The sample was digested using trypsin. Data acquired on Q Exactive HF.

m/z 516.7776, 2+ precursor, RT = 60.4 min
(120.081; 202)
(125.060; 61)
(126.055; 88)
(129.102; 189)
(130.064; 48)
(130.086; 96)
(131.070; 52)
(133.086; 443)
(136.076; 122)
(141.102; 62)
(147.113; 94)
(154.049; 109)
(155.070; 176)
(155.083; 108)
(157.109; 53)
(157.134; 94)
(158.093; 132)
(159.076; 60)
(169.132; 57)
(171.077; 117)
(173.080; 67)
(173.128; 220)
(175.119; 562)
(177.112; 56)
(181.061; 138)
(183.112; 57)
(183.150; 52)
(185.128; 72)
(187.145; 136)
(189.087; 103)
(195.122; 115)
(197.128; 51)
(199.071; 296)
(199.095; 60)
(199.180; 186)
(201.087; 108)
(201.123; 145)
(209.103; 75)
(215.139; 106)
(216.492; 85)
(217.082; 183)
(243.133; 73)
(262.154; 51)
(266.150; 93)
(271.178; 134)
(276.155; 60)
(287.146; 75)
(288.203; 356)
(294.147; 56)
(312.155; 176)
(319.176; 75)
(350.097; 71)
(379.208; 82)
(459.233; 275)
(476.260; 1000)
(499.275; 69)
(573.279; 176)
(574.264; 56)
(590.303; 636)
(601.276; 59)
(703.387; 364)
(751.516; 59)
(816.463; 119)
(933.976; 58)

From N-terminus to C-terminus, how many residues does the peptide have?
Number of residues: 9.

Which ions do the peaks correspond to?
175.119 is y1 +R; 379.208 is y3 +GF; 476.260 is y4 +P; 590.303 is y5 +N; 703.387 is y6 +I; 816.463 is y7 +L; 217.082 is b2 +ES; 157.109 is y1-18; 158.093 is y1-17; 459.233 is y4-17; 573.279 is y5-17; 199.071 is b2-18; 312.155 is b3-18; 189.087 is a2; 155.083 is internal PG; 173.128 is internal SL-28; 183.112 is internal SL-18; 201.123 is internal SL; 120.081 is immonium F

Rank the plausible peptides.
{"ESLINPGFR": "confident, 99%"}

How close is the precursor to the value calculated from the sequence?
The calculated value is m/z 516.7773, and the resulting error is +0.6 ppm.

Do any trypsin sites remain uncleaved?
None.

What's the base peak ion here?
m/z 476.260 is labelled y4, which refers to the last 4 residues (PGFR), charge 1+.

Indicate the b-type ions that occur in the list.
b2.